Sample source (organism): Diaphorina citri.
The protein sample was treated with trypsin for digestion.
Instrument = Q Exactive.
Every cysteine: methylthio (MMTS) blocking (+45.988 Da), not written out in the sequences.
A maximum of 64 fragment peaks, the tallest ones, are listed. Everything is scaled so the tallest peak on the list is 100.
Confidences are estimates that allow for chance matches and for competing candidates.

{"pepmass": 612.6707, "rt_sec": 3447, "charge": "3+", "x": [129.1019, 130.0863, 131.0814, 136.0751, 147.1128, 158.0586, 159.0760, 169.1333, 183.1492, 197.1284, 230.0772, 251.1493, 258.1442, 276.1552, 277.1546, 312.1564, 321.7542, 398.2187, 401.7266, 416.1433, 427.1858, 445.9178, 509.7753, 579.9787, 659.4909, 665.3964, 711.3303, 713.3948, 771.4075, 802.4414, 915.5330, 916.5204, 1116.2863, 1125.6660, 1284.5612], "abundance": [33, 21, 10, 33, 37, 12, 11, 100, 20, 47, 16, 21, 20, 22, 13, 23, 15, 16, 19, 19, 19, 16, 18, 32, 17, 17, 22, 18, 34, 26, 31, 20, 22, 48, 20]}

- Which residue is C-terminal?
  Lysine (K)

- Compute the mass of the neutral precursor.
  1834.990 Da, calculated as (m/z − 1.00728) × 3.

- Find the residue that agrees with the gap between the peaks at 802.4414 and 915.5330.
  A difference of 113.0916 is observed; it matches leucine or isoleucine (L/I), residue mass 113.0841.

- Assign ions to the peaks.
  147.1128 = y1, 276.1552 = y2, 802.4414 = y6, 401.7266 = y6(2+), 915.5330 = y7, 1125.6660 = y9, 713.3948 = y13(2+), 197.1284 = b2, 711.3303 = b8, 129.1019 = y1-H2O, 130.0863 = y1-NH3, 258.1442 = y2-H2O, 169.1333 = a2, 230.0772 = DGG internal, 251.1493 = LH internal, 277.1546 = YI internal, 312.1564 = PVD internal, 427.1858 = PVDD internal, 136.0751 = Imm-Y

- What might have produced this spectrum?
  VPVDDGGAPILHYIIEK 99%

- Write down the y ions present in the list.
  y1, y2, y6, y7, y9 and y13.

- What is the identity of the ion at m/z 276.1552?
  At m/z 276.1552: y2, corresponding to the last 2 residues (EK), charge 1+.